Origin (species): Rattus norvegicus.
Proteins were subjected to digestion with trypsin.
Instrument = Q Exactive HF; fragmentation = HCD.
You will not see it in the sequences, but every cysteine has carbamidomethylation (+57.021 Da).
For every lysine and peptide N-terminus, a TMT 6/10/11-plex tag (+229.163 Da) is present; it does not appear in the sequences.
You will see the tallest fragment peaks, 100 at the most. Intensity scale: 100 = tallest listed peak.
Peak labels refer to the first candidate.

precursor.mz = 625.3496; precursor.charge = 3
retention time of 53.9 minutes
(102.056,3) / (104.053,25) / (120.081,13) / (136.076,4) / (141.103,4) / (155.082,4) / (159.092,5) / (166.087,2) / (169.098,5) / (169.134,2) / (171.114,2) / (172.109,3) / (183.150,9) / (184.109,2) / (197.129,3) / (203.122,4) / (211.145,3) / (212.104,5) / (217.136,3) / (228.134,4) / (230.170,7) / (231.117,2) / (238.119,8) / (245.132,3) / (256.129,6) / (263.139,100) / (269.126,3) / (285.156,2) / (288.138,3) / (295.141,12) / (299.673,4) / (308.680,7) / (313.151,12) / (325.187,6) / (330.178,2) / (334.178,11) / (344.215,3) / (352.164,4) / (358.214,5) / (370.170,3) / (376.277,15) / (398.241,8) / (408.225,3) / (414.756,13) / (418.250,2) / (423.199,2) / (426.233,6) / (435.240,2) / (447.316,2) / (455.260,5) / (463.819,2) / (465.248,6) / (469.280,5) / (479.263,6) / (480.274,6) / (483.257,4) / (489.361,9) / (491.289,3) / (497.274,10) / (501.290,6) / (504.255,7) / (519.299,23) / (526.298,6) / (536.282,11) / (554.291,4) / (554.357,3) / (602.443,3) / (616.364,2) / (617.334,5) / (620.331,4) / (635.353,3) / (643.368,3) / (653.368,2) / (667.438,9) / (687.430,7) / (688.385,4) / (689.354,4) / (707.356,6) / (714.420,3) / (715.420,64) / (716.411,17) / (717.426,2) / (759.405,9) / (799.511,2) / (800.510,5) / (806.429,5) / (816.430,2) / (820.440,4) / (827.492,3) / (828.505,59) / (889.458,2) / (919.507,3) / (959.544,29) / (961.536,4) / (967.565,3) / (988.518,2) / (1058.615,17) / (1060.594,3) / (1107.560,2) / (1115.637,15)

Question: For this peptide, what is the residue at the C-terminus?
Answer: Phenylalanine (F).

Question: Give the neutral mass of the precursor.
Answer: 1873.027 Da. Working: subtract the proton mass 1.00728 from the m/z, then multiply by 3.

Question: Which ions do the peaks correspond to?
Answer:
166.087 y1 +F
263.139 y2 +P
334.178 y3 +A
759.405 y8
816.430 y9 +G
418.250 b2 +ST
519.299 b3 +T
715.420 b5 +PV
828.505 b6 +I
959.544 b7 +M
1058.615 b8 +V
1115.637 b9 +G
501.290 b3-H2O
687.430 a5
800.510 a6
141.103 int AP-CO
155.082 int GP
169.098 int AP
169.134 int PV-CO
171.114 int GI
197.129 int PV
203.122 int MV-CO
212.104 int GPG
217.136 int IM-CO
231.117 int MV
238.119 int PGT-H2O
245.132 int IM
256.129 int PGT
288.138 int MVG
313.151 int GPGT
426.233 int PGTGI
497.274 int PGTGIA
104.053 Imm-M
120.081 Imm-F
230.170 tag ion

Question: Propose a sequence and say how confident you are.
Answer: STTPVIMVGPGTGIAPF
Estimated probability: 99%